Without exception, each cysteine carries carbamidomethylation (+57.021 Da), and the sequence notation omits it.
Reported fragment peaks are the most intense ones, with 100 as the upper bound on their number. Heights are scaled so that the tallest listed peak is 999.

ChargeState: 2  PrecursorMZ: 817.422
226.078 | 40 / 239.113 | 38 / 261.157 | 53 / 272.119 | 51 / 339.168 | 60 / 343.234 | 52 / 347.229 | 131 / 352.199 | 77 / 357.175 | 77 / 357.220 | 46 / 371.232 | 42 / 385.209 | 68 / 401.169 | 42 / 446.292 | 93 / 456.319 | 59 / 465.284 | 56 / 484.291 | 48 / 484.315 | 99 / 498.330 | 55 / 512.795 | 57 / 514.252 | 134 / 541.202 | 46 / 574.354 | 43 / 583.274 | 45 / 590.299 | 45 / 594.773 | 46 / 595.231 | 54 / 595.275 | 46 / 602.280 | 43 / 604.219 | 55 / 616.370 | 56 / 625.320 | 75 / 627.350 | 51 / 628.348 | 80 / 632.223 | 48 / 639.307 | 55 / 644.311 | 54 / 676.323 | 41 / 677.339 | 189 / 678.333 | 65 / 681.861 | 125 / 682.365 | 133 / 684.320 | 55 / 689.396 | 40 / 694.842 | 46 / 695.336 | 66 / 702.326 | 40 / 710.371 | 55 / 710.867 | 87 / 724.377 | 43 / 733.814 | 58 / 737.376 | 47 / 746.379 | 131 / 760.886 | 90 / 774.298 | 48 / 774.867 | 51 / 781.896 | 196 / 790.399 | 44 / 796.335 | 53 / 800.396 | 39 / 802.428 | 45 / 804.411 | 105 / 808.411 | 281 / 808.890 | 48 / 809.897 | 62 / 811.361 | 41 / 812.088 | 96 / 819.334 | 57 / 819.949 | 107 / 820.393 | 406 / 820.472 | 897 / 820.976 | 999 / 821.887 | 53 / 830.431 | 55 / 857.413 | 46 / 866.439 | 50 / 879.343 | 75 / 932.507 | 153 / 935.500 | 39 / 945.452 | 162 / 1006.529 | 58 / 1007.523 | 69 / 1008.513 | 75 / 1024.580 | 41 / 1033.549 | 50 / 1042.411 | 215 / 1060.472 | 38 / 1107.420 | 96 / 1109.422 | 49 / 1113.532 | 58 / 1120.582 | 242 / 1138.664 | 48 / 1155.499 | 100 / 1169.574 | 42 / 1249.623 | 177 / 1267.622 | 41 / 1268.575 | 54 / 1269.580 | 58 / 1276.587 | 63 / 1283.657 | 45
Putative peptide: AAEIESTKDDQVTVK [99%]
Bond coverage: 13 of 14 | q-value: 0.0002 | Residues the ladder does not order: V14-K15
Ions assigned: 272.119 b3, 347.229 y3, 385.209 b4, 446.292 y4, 514.252 b5, 574.354 y5, 583.274 b6-H2O, 594.773 b11 2+, 595.275 b11 2+ iso1, 625.320 y11 2+, 644.311 b12 2+, 681.861 y12 2+, 682.365 y12 2+ iso1, 684.320 b7-H2O, 689.396 y6, 694.842 b13 2+, 702.326 b7, 737.376 y13-H2O 2+, 746.379 y13 2+, 781.896 y14 2+, 802.428 a8, 804.411 y7, 808.411 parent-H2O 2+, 808.890 parent-NH3 2+, 830.431 b8, 932.507 y8, 945.452 b9, 1033.549 y9, 1060.472 b10, 1120.582 y10, 1249.623 y11, 1269.580 b12-H2O

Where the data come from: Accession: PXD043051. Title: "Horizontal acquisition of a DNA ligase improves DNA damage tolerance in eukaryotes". The sample was sourced from Adineta vaga. The sample: material: whole animal soluble protein extract. Protease used: trypsin. For these measurements the instrument was timsTOF Pro.